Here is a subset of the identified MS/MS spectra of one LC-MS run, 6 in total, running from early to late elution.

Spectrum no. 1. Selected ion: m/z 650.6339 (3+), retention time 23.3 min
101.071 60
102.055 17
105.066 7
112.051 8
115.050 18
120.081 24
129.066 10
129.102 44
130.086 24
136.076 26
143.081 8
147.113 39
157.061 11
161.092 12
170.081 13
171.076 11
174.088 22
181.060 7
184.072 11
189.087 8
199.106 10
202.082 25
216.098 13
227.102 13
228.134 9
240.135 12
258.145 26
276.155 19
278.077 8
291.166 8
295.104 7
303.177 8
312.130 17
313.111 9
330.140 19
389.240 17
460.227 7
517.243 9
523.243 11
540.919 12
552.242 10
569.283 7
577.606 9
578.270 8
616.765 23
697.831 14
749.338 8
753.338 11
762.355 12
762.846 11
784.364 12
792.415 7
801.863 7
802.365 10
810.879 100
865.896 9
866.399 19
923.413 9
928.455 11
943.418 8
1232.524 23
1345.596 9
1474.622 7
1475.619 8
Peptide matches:
1. NSQPEEENRYNAELEK: fairly high
Marked peaks: y1 +K 147.113, y2 +E 276.155, y3 +L 389.240, y11 2+ 697.831, y12 2+ +E 762.355, y13 2+ +P 810.879, y13 3+ 540.919, b2 +NS 202.082, b3 +Q 330.140, y1-H2O 129.102, y1-NH3 130.086, y2-H2O 258.145, y13-NH3 2+ 802.365, y14-H2O 2+ 865.896, y14-NH3 2+ 866.399, b2-H2O 184.072, b3-H2O 312.130, b3-NH3 313.111, a2 174.088, PE-CO internal 199.106, SQ internal 216.098, PE internal 227.102, immonium Q 101.071, immonium E 102.055, immonium Y 136.076

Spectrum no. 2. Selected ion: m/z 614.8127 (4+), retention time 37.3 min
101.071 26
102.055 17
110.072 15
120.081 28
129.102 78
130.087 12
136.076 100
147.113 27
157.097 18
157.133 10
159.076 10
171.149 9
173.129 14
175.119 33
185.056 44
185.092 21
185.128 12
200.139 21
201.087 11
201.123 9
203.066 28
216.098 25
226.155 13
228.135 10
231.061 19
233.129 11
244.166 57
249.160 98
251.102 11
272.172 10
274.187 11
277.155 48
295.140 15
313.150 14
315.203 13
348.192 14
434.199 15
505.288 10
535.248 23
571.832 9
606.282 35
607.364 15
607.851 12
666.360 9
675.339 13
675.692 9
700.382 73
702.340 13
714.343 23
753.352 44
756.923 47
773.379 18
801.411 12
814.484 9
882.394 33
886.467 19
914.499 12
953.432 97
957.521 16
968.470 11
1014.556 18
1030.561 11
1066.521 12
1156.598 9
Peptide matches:
1. DDPSQSTNVLGEAKKLNESQAPK: high
Marked peaks: y1 +K 147.113, y2 +P 244.166, y3 +A 315.203, y7 773.379, y8 +L 886.467, y9 +K 1014.556, y10 2+ +K 571.832, y13 2+ +GEA 700.382, y14 2+ +L 756.923, y18 2+ 957.521, b2 +DD 231.061, y1-H2O 129.102, y1-NH3 130.087, y2-H2O 226.155, a2 203.066, PSQ-H2O internal 295.140, PSQ internal 313.150, immonium Q 101.071, immonium E 102.055

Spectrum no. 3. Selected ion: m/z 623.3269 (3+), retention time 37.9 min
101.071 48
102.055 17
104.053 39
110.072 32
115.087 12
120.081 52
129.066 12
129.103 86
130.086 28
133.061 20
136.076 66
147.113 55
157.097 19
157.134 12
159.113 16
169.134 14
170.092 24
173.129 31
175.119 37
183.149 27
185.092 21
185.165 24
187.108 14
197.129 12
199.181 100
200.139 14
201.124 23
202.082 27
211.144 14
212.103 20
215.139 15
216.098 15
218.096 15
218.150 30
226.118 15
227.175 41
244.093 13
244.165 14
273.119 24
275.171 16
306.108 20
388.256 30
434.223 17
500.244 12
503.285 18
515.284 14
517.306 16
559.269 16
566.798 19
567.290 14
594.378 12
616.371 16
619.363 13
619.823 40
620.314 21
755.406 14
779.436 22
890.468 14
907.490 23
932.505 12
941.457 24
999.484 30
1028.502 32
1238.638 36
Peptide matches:
1. IIMSGGAPLSADTHEQIK: fairly high
Marked peaks: y1 +K 147.113, y3 +QI 388.256, y6 +THE 755.406, y9 +SAD 1028.502, y11 +PL 1238.638, y11 2+ 619.823, b2 +II 227.175, y1-H2O 129.103, y1-NH3 130.086, a2 199.181, SGG internal 202.082, GAP internal 226.118, SGGA internal 273.119, immonium Q 101.071, immonium E 102.055, immonium M 104.053, immonium H 110.072

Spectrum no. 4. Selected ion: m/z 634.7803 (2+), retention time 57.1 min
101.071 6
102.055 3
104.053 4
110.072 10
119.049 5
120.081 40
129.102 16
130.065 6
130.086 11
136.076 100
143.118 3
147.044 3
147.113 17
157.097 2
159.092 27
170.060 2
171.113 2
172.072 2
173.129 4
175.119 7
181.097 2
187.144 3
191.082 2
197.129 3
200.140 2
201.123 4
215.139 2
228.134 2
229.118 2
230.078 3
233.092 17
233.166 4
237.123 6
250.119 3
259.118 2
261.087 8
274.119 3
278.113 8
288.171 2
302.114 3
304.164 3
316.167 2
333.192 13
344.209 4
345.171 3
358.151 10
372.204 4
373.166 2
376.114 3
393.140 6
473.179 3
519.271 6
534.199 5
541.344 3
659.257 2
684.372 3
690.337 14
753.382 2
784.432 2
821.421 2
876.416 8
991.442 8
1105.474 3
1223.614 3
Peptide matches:
1. YNDWGNWWK: high
Marked peaks: y1 +K 147.113, y2 +W 333.192, y3 +W 519.271, y5 +GN 690.337, y6 +W 876.416, y7 +D 991.442, b2 +YN 278.113, b3 +D 393.140, y1-H2O 129.102, y1-NH3 130.086, y2-NH3 316.167, b2-NH3 261.087, b3-NH3 376.114, a2 250.119, GN internal 172.072, ND internal 230.078, DW-CO internal 274.119, DW internal 302.114, WW-CO internal 345.171, WGN internal 358.151, WW internal 373.166, NDWG internal 473.179, immonium Y 136.076, immonium W 159.092

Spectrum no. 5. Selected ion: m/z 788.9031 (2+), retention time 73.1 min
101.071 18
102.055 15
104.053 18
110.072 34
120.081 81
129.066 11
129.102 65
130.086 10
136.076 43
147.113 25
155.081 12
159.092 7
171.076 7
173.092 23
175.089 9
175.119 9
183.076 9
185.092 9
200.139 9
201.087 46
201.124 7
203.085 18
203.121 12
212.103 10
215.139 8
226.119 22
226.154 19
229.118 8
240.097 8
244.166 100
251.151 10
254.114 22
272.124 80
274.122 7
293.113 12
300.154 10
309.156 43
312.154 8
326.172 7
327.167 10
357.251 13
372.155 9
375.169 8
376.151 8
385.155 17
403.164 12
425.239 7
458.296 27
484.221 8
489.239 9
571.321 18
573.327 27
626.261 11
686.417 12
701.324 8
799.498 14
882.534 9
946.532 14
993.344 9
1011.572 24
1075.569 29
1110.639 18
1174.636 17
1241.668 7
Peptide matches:
1. EAAMVEM[+15.9949]LLDTLPK: high
Marked peaks: y1 +K 147.113, y2 +P 244.166, y3 +L 357.251, y4 +T 458.296, y5 +D 573.327, y6 +L 686.417, y7 +L 799.498, y8 +M[+15.9949] 946.532, y9 +E 1075.569, y10 +V 1174.636, b2 +EA 201.087, b3 +A 272.124, b4 +M 403.164, y1-H2O 129.102, y1-NH3 130.086, y2-H2O 226.154, y8-CH4SO 882.534, y9-CH4SO 1011.572, y10-CH4SO 1110.639, b2-H2O 183.076, b3-H2O 254.114, b4-H2O 385.155, b5-H2O 484.221, a1 102.055, a2 173.092, a4 375.169, AM-CO internal 175.089, VE-CO internal 201.124, AM internal 203.085, TL internal 215.139, VE internal 229.118, AAM internal 274.122, VEM[+15.9949] internal 376.151, VEM[+15.9949]L internal 489.239, immonium M 104.053

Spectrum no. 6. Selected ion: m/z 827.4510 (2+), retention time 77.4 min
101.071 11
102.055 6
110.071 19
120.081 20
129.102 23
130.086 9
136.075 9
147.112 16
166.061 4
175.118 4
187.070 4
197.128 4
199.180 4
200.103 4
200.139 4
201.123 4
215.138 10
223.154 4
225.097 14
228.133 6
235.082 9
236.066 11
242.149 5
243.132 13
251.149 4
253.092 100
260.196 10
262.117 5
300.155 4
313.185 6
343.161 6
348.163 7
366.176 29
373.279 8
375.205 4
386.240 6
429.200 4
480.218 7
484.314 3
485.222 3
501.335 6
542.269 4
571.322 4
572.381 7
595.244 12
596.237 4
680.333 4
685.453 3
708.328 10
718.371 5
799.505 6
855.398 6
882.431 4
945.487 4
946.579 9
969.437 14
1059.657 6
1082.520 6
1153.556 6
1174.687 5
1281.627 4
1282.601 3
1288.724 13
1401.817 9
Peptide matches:
1. DHLNDIFNLAQLLK: high
Marked peaks: y1 +K 147.112, y2 +L 260.196, y3 +L 373.279, y4 +Q 501.335, y5 +A 572.381, y6 +L 685.453, y7 +N 799.505, y8 +F 946.579, y9 +I 1059.657, y10 +D 1174.687, y11 +N 1288.724, y12 +L 1401.817, b2 +DH 253.092, b3 +L 366.176, b4 +N 480.218, b5 +D 595.244, b6 +I 708.328, b7 +F 855.398, b8 +N 969.437, b8 2+ 485.222, b9 +L 1082.520, b10 +A 1153.556, b11 +Q 1281.627, y1-H2O 129.102, y1-NH3 130.086, y4-NH3 484.314, b2-H2O 235.082, b3-H2O 348.163, a2 225.097, a6 680.333, AQ internal 200.103, LN-CO internal 200.139, HL-CO internal 223.154, LN internal 228.133, QL internal 242.149, HL internal 251.149, FN internal 262.117, LAQ internal 313.185, LND internal 343.161, immonium Q 101.071, immonium H 110.071, immonium F 120.081

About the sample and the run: The specimen is from Drosophila melanogaster. Conditions of this sample: strain: w1118; material: ovary; genotype: wild type (control); time: 3-5 days old; treatment: Nxf3 immunoprecipitation; extract: anti-Nxf3 immunoprecipitate, on-bead trypsin digest. Cleavage enzyme: trypsin. Instrument and fragmentation method: Q Exactive HF, HCD.